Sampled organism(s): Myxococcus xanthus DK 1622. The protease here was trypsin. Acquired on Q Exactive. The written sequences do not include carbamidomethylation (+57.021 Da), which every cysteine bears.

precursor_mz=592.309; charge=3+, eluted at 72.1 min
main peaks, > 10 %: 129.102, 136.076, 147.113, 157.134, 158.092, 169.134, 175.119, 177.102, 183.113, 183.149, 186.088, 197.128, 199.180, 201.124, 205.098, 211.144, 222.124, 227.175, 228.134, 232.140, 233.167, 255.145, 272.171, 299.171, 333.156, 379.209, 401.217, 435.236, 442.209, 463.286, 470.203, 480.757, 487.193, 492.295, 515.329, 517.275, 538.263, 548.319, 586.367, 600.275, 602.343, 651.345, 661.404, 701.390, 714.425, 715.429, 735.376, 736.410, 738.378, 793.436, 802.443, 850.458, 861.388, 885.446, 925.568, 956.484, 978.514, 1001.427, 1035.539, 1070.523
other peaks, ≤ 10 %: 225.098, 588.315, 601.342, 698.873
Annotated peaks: 175.119 -> y1; 272.171 -> y2; 435.236 -> y3; 548.319 -> y4; 661.404 -> y5; 225.098 -> b2; 487.193 -> b4; 600.275 -> b5; 1001.427 -> b9; 158.092 -> y1-NH3; 255.145 -> y2-NH3; 136.076 -> immonium Y
Assignment: HSFDITQDGIIIYPR [almost certain]
Modified residues: none
Elemental formula: C81H123N21O24
Calculated monoisotopic mass: 1773.9050 Da
Protein match: non-specific serine/threonine protein kinase (MXAN_6619, Q1CXY6)
Position in protein: 215-229
Protein's organism: Myxococcus xanthus
Measured neutral mass: 1773.905 Da
Residues the ladder does not order: H1-S2, F3-D4, T6-G9
Further peaks fit a co-eluting peptide: FGQGGPFLFGR (2+), giving 205.098 -> b2; 232.140 -> y2; 333.156 -> b3; 379.209 -> y3; 492.295 -> y4; 736.410 -> y6; 793.436 -> y7; 850.458 -> y8; 978.514 -> y9; 1035.539 -> y10